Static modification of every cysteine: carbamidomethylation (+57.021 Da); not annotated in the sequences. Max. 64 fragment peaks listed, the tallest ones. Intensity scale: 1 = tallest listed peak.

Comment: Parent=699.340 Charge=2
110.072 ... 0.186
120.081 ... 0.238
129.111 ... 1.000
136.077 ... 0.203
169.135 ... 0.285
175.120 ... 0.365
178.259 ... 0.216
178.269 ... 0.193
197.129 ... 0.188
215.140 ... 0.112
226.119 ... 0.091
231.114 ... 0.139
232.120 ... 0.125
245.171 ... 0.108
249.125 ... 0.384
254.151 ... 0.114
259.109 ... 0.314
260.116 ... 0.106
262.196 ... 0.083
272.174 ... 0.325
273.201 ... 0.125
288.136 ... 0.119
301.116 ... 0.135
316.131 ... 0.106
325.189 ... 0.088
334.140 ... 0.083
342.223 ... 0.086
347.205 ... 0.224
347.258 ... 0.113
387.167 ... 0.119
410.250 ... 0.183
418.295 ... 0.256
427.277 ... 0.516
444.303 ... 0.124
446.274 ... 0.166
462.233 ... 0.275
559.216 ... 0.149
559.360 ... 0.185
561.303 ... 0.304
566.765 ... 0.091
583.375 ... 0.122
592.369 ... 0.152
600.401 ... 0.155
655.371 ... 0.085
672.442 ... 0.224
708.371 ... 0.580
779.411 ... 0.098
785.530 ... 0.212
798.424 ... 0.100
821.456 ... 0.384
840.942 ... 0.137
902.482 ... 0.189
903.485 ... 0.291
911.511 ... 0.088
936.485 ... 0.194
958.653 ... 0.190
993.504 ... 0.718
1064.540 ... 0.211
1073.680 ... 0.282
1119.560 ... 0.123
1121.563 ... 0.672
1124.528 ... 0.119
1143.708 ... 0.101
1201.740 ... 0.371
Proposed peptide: EFGAGDLFVDATR
Match probability: 99%
Mods: none
Monoisotopic mass: 1396.6623 Da
Share of listed intensity explained: 39%
Source protein: Gualylate cyclase protein (RHE_CH02031, Q2K8M1)
Precursor neutral mass: 1396.665 Da
Fragment annotation: Imm-F = 120.081 | y1 = 175.120 | a2 = 249.125 | b2-H2O = 259.109 | int(GAGD) = 301.116 | b3-H2O = 316.131 | b3 = 334.140 | y3 = 347.205 | b4-H2O = 387.167 | y4 = 462.233 | b6-H2O = 559.216 | y5 = 561.303 | y6 = 708.371 | y7 = 821.456 | y8 = 936.485 | y9 = 993.504 | y10 = 1064.540 | y11 = 1121.563

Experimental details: The sample was obtained from Rhizobium etli CFN 42. Experimental condition: strain: CFN42; material: bacteroids from root nodules; setting: symbiosis with Phaseolus vulgaris; time: 18 days post-inoculation. The proteins underwent trypsin digestion. How were the spectra acquired? On LTQ, using HCD.